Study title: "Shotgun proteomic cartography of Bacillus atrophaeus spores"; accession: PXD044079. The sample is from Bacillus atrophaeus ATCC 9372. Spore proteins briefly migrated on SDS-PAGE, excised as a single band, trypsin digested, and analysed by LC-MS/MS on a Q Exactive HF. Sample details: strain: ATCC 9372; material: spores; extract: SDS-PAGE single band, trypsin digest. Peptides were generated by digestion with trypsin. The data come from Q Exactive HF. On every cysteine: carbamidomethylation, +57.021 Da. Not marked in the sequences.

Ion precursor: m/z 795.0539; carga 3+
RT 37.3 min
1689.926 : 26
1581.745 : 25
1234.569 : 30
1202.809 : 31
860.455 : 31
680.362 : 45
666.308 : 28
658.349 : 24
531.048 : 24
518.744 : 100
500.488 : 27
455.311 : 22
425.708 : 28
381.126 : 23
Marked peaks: 1234.569 y11, 666.308 b5, 425.708 b7++ +IA, 518.744 b9++ +GE
Best hit: QREDHIAGEITSAEQKNEEAK [60%]; else something else [40%]
Measured neutral mass: 2382.140 Da